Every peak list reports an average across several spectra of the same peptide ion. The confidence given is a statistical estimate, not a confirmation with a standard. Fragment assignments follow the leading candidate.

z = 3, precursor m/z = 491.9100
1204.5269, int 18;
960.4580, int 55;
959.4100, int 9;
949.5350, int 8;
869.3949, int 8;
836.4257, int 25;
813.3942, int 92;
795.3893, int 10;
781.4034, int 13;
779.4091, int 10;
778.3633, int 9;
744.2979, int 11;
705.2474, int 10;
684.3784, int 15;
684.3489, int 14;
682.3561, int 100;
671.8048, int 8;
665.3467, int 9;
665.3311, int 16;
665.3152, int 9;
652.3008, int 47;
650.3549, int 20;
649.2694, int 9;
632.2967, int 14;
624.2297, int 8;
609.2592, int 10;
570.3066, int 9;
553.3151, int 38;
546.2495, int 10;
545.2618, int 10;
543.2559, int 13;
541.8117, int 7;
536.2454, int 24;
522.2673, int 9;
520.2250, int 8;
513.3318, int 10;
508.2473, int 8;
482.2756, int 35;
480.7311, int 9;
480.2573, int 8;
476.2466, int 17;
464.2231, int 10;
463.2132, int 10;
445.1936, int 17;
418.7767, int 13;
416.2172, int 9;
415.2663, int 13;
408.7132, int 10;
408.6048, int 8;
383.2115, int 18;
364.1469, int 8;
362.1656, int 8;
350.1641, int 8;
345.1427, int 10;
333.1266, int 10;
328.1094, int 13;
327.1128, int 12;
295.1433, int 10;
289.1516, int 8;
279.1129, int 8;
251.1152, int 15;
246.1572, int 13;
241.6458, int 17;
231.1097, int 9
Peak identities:
y2 246.1572
y3 383.2115
y4 482.2756
y4++ 241.6458
y5 553.3151
y6 682.3561
y7 813.3942
y8 960.4580
y8++ 480.7311
y9++ 545.2618
y10 1204.5269
y11++ 652.3008
y6-NH3 665.3311
y7-H2O 795.3893
y9-H2O++ 536.2454
internal FM-CO 251.1152
internal FM 279.1129
Leading candidate: AVVDEFMEAVHAR
Estimated probability: 99%
Modified residues: none
Molecular formula: C64H100N18O20S
Intensity explained: 51%
Order taken from the database: A1-V2, A12-R13

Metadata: Taxon: Zea mays. Fragmentation | CID.